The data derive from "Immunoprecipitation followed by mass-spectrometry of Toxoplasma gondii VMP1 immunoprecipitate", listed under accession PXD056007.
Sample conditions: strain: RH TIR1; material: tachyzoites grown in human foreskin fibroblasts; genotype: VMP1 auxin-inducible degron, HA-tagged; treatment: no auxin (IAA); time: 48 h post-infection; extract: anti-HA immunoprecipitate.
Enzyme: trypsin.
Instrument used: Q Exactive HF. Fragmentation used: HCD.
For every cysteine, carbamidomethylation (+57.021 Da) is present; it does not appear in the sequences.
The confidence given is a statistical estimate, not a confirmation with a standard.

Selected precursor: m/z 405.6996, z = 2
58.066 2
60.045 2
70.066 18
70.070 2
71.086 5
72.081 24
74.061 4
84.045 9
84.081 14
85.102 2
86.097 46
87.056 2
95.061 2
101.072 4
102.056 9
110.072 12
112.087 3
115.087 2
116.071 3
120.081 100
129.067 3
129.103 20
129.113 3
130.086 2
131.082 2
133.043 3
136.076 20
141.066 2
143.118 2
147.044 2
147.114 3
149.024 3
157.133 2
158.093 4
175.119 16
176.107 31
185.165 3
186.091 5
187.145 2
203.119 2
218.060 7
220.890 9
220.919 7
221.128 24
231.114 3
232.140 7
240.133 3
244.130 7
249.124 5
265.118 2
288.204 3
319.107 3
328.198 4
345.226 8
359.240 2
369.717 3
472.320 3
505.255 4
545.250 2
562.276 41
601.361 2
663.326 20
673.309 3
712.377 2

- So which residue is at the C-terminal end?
  That is arginine (R).

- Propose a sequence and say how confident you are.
  FTGCIGR 0.99

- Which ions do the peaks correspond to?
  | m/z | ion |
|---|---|
| 175.119 | y1 |
| 232.140 | y2 |
| 345.226 | y3 |
| 505.255 | y4 |
| 562.276 | y5 |
| 663.326 | y6 |
| 249.124 | b2 |
| 158.093 | y1-NH3 |
| 328.198 | y3-NH3 |
| 545.250 | y5-NH3 |
| 231.114 | b2-H2O |
| 221.128 | a2 |
| 218.060 | int(GC) |
| 319.107 | int(TGC) |
| 74.061 | T immonium |
| 86.097 | L/I immonium |
| 112.087 | R-NH3 immonium |
| 120.081 | F immonium |
| 129.113 | R immonium |
| 133.043 | C(cam) immonium |

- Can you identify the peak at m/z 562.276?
  Ion: y5. m/z: 562.276. Corresponds to the last 5 residues (GCIGR), charge 1+.